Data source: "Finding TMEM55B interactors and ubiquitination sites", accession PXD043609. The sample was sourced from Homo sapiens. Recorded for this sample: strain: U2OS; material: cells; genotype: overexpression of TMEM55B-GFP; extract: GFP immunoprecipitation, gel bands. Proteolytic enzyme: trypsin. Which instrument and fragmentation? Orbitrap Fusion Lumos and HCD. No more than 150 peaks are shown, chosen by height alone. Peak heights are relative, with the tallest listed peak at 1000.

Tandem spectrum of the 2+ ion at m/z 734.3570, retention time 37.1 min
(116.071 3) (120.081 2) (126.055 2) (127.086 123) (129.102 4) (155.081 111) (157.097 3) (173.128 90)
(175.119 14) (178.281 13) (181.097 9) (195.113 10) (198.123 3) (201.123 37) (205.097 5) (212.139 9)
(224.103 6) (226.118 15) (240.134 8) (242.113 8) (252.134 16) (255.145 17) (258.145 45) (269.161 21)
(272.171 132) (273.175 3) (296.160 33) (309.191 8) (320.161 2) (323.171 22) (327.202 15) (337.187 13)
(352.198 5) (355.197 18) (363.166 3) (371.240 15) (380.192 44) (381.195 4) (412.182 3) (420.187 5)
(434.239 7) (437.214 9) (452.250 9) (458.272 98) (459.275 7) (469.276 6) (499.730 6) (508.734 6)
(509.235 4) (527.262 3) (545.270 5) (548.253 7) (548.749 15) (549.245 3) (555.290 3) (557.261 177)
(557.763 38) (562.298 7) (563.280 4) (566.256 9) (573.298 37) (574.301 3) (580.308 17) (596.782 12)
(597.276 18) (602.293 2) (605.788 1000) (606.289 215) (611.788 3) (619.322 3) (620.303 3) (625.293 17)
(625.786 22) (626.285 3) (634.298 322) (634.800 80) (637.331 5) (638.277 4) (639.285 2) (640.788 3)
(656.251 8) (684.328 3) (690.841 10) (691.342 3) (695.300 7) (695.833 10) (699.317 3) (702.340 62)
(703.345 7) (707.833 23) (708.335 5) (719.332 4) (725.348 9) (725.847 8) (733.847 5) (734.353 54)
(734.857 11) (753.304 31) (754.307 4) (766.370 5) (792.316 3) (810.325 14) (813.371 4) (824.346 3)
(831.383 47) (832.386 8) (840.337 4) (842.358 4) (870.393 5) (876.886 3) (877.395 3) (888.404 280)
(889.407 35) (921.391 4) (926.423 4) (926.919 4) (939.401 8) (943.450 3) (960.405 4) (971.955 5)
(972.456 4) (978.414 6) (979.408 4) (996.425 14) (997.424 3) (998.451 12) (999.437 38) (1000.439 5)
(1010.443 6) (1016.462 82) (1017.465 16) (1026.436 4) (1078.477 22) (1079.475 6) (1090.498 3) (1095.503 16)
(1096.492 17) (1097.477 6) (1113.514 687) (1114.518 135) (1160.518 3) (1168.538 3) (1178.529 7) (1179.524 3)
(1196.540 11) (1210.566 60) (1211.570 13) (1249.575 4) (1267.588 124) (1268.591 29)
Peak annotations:
  175.119 y1 +R
  272.171 y2 +P
  371.240 y3 +V
  458.272 y4 +S
  573.298 y5 +D
  702.340 y6 +E
  831.383 y7 +E
  888.404 y8 +G
  1016.462 y9 +Q
  508.734 y9^2+
  1113.514 y10 +P
  557.261 y10^2+
  1210.566 y11 +P
  605.788 y11^2+
  1267.588 y12 +G
  634.298 y12^2+
  690.841 y13^2+ +L
  201.123 b2 +SL
  258.145 b3 +G
  355.197 b4 +P
  452.250 b5 +P
  580.308 b6 +Q
  637.331 b7 +G
  766.370 b8 +E
  1010.443 b10 +ED
  1097.477 b11 +S
  1196.540 b12 +V
  255.145 y2-17
  555.290 y5-18
  684.328 y6-18
  813.371 y7-18
  870.393 y8-18
  998.451 y9-18
  999.437 y9-17
  499.730 y9-18^2+
  1095.503 y10-18
  1096.492 y10-17
  548.253 y10-18^2+
  548.749 y10-17^2+
  596.782 y11-18^2+
  597.276 y11-17^2+
  1249.575 y12-18
  625.293 y12-18^2+
  625.786 y12-17^2+
  240.134 b3-18
  337.187 b4-18
  434.239 b5-18
  562.298 b6-18
  563.280 b6-17
  619.322 b7-18
  620.303 b7-17
  1178.529 b12-18
  173.128 a2
  327.202 a4
  725.348 precursor-18^2+
  734.353 precursor^2+
  127.086 GP-28 internal
  155.081 GP internal
  195.113 PP internal
  198.123 PQ-28 internal
  226.118 PQ internal
  252.134 GPP internal
  323.171 PPQ internal
  380.192 GPPQ internal
  412.182 PQGE internal
  509.235 PPQGE internal
  638.277 PPQGEE internal
  656.251 PQGEED internal
  273.175 y2 iso1
  381.195 GPPQ internal iso1
  459.275 y4 iso1
  549.245 y10-17^2+ iso1
  557.763 y10^2+ iso1
  574.301 y5 iso1
  606.289 y11^2+ iso1
  626.285 y12-17^2+ iso1
  634.800 y12^2+ iso1
  639.285 PPQGEE internal iso1
  691.342 y13^2+ iso1
  703.345 y6 iso1
  725.847 precursor-18^2+ iso1
  734.857 precursor^2+ iso1
  832.386 y7 iso1
  889.407 y8 iso1
  1000.439 y9-17 iso1
  1017.465 y9 iso1
  1114.518 y10 iso1
  1179.524 b12-18 iso1
  1211.570 y11 iso1
  1268.591 y12 iso1
Proposed peptides:
1. SLGPPQGEEDSVPR	0.99
Mods: none; Elemental formula: C61H98N18O24; Theoretical neutral mass: 1466.7001 Da; Precursor mass error: -0.5 ppm; Bonds covered: 13 of 13; Source protein: DNA-dependent protein kinase catalytic subunit (PRKDC, P78527); Measured neutral mass: 1466.699 Da